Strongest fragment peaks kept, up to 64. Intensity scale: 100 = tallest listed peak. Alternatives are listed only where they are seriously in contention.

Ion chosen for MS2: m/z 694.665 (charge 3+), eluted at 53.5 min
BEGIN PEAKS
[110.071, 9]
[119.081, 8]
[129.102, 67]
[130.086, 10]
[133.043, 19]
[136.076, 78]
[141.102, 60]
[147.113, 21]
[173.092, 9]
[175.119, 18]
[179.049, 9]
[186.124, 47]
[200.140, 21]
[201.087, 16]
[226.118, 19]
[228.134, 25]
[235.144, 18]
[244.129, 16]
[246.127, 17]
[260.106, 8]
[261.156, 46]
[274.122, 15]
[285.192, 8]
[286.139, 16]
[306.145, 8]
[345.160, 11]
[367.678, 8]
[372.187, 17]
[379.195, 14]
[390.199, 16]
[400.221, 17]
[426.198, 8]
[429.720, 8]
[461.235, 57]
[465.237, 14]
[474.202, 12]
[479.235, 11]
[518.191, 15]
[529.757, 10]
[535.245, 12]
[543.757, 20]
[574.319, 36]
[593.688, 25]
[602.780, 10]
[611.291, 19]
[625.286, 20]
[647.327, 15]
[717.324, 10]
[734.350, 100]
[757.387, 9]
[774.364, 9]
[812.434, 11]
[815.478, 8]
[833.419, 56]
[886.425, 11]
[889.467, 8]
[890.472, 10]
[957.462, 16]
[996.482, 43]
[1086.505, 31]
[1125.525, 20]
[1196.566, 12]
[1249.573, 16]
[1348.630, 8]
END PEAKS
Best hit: [Carbamidomethyl]-KVDKNDEAEYVC[Carbamidomethyl]IAENK (80%); K[Carbamidomethyl]VDKNDEAEYVC[Carbamidomethyl]IAENK (10%)
Protein match: Neural cell adhesion molecule 1 (NCAM1, P31836)
Position in protein: 275-291
Precursor neutral mass: 2080.973 Da
Peak assignments under the best match:
| m/z | ion |
|---|---|
| 147.113 | y1+ |
| 261.156 | y2+ |
| 390.199 | y3+ |
| 461.235 | y4+ |
| 574.319 | y5+ |
| 734.350 | y6+ |
| 367.678 | y6++ |
| 833.419 | y7+ |
| 996.482 | y8+ |
| 1125.525 | y9+ |
| 1196.566 | y10+ |
| 186.124 | b1+ |
| 285.192 | b2+ |
| 400.221 | b3+ |
| 757.387 | b6+ |
| 379.195 | b6++ |
| 886.425 | b7+ |
| 957.462 | b8+ |
| 479.235 | b8++ |
| 1086.505 | b9+ |
| 543.757 | b9++ |
| 1249.573 | b10+ |
| 625.286 | b10++ |
| 1348.630 | b11+ |
| 129.102 | y1-H2O+ |
| 130.086 | y1-NH3+ |
| 244.129 | y2-NH3+ |
| 372.187 | y3-H2O+ |
| 717.324 | y6-NH3+ |
| 535.245 | b9-NH3++ |
| 173.092 | int EA-CO |
| 201.087 | int EA |
| 246.127 | int C[Carbamidomethyl]I-CO |
| 260.106 | int VC[Carbamidomethyl] |
| 274.122 | int C[Carbamidomethyl]I |
| 345.160 | int C[Carbamidomethyl]IA |
| 474.202 | int C[Carbamidomethyl]IAE |
| 133.043 | imm. C(cam) |
| 136.076 | imm. Y |

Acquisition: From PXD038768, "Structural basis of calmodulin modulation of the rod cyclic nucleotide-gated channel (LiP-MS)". The sample was sourced from Bos taurus. The sample: material: rod outer segment membranes. The proteins were cleaved with trypsin. How were the spectra acquired? On Orbitrap Exploris 480, using HCD.